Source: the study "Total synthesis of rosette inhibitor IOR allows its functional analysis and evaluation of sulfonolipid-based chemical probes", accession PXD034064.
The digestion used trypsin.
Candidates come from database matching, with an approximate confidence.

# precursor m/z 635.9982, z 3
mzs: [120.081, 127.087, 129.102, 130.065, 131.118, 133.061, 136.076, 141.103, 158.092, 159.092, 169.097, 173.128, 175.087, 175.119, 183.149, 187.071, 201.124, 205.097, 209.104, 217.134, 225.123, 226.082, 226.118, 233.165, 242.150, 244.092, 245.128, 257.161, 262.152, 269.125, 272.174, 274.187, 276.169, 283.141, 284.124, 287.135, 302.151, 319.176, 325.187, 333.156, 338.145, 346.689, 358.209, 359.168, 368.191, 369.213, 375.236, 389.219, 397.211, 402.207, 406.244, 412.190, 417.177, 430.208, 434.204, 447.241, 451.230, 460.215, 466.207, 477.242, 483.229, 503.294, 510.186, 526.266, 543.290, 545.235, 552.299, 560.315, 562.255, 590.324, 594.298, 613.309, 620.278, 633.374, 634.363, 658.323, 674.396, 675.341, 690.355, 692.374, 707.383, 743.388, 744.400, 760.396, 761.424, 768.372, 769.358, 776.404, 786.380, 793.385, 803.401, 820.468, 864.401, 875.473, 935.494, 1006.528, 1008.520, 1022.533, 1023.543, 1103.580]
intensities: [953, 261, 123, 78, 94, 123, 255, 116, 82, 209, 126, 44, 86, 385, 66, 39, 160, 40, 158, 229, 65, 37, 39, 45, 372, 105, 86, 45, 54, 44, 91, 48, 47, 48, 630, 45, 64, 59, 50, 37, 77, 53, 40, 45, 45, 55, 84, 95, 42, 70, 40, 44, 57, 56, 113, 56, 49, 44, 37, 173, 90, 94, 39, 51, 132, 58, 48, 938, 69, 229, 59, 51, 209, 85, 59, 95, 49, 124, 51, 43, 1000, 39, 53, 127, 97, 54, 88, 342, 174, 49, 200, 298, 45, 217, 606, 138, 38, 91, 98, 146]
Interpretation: IQFK[Carbamyl]DQPADIFGQTVR, probability 0.90
Modifications: carbamylation on K4
Formula: C85H132N24O26
Precursor error: -0.9 ppm
Order taken from the database: I1-Q2, F11-G12
Ion assignments: y1 175.119 | y2 274.187 | y3 375.236 | y4 503.294 | y6 707.383 | y7 820.468 | y8 935.494 | y9 1006.528 | y10 1103.580 | y10++ 552.299 | b2 242.150 | b3 389.219 | b4 560.315 | b5 675.341 | b6 803.401 | b6++ 402.207 | y1-NH3 158.092 | y2-NH3 257.161 | y3-NH3 358.209 | y6-NH3 690.355 | b2-NH3 225.123 | b4-NH3 543.290 | b5-NH3 658.323 | b6-NH3 786.380 | b8-H2O++ 477.242 | int(PA-CO) 141.103 | int(PA) 169.097 | int(TV-CO) 173.128 | int(AD) 187.071 | int(TV) 201.124 | int(FG) 205.097 | int(QP) 226.118 | int(DQ) 244.092 | int(PAD) 284.124 | int(K[Carbamyl]D) 287.135 | int(FK[Carbamyl]) 319.176 | int(FGQ) 333.156 | int(PADI) 397.211 | int(FK[Carbamyl]D) 434.204 | F immonium 120.081